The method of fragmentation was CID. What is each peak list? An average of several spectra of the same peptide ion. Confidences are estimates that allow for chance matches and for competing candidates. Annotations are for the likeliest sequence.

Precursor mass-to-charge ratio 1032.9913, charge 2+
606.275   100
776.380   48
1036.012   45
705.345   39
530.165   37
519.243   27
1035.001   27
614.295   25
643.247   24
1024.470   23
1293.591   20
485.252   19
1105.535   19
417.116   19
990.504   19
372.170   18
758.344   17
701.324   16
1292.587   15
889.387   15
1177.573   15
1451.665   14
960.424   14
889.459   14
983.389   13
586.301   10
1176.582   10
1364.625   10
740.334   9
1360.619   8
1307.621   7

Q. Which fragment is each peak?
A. 519.243: y4 | 606.275: y5 +S | 705.345: y6 +V | 776.380: y7 +A | 889.459: y8 +L | 990.504: y9 +T | 1105.535: y10 +D | 1176.582: y11 +A | 1307.621: y12 +M | 1364.625: y13 +G | 1451.665: y14 +S | 372.170: b3 +EEL | 485.252: b4 +L | 614.295: b5 +E | 701.324: b6 +S | 758.344: b7 +G | 889.387: b8 +M | 960.424: b9 +A | 1360.619: b13 | 740.334: b7-18 | 586.301: a5 | 1024.470: p-17^2+

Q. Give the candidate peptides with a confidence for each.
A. EELLESGMADTLAVSTDQR (99%)

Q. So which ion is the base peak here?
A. m/z 606.275 is identified as y5, representing the last 5 residues (STDQR), charge 1+.

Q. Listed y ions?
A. y4, y5, y6, y7, y8, y9, y10, y11, y12, y13 and y14.